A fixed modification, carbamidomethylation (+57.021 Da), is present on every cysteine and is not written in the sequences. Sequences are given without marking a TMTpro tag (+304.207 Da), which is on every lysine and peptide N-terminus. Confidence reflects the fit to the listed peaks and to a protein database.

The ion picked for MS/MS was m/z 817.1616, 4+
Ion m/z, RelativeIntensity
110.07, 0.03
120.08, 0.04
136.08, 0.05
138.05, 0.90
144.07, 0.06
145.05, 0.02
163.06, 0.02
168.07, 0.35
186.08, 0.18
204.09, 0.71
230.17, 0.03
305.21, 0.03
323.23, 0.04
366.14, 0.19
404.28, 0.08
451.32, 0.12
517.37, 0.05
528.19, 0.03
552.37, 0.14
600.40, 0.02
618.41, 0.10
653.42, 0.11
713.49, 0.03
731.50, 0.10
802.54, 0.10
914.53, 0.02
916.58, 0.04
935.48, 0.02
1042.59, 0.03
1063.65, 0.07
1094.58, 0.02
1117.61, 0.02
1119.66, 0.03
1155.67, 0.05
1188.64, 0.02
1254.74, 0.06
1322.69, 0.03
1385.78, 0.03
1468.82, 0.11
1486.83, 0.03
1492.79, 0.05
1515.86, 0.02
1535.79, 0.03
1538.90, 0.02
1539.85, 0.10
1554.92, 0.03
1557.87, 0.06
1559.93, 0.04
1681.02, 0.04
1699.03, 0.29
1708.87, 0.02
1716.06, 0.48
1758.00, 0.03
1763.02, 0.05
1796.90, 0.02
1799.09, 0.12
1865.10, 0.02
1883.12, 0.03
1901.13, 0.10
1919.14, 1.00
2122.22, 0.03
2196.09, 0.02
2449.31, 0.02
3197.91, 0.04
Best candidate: VLTLANFTTK carrying about 1550 Da of N-glycan of unsettled composition, high
Neutral mass: 3264.617 Da
Fragment matches: 451.32 y1; 552.37 y2; 653.42 y3; 914.53 y5; 404.28 b1; 517.37 b2; 618.41 b3; 731.50 b4; 802.54 b5; 916.58 b6; 1063.65 b7; 600.40 b3-H2O; 713.49 b4-H2O; 138.05 HexNAc fragment oxonium; 144.07 HexNAc fragment oxonium; 168.07 HexNAc-2H2O oxonium; 186.08 HexNAc-H2O oxonium; 204.09 HexNAc oxonium; 366.14 HexHexNAc oxonium; 528.19 Hex2HexNAc oxonium; 1716.06 Y0; 1919.14 Y1; 2122.22 Y2; 120.08 imm(F); 305.21 intact tag

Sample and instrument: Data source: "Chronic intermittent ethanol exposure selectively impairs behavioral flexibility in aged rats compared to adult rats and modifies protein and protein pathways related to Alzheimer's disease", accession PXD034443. The sample is from Rattus norvegicus. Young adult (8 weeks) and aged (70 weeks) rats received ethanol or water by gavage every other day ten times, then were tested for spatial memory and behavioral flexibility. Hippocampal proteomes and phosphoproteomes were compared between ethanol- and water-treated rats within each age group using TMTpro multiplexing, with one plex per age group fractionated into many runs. Sample conditions: material: hippocampus; time: young adult (8 weeks old at start); tmt mix: ethanol gavage and water gavage rats; fraction: 19. The proteins had been digested by trypsin. The peptides were measured on Q Exactive HF.